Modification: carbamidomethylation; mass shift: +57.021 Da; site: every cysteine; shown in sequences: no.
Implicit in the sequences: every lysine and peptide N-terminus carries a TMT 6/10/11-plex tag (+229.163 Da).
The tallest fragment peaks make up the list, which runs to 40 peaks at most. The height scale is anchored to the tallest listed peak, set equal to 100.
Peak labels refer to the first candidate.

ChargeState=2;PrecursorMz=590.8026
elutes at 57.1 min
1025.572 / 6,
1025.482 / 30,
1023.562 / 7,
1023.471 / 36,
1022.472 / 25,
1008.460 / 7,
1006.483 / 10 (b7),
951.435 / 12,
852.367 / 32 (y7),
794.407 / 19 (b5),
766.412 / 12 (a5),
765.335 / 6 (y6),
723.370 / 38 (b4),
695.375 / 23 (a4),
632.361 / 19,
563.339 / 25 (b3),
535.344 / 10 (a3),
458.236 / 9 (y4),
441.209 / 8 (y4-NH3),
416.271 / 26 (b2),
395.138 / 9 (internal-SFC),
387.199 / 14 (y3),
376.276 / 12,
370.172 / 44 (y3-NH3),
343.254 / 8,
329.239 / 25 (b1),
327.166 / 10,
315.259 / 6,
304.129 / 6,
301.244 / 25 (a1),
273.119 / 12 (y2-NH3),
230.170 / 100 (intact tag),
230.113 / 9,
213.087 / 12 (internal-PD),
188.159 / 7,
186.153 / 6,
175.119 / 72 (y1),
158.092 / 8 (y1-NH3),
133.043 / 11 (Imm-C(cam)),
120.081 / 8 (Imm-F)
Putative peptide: VSFCAPDR
How sure: 99%
Other possibilities: none in contention
Chemical formula: C48[13C]4H82N13[15N]O15S
Calculated mass: 1179.5909 Da
Precursor error: -0.2 ppm
Backbone bonds with an ion: 6 of 7
Precursor neutral mass: 1179.591 Da
Order taken from the database: P6-D7

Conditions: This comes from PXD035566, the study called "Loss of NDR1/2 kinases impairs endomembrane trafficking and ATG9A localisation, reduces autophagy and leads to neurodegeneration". The sample was obtained from Mus musculus. The sample: strain: C57BL/6J background; material: hippocampus; time: postnatal day 20; extract: total proteome (phospho-enrichment flow-through), high-pH reversed-phase fraction; tmt mix: 5 control and 5 Ndr1/2 double knockout hippocampi; fraction: high-pH fraction 4. Cleaved with trypsin. Tandem mass spectra were obtained on Orbitrap Eclipse by means of HCD fragmentation.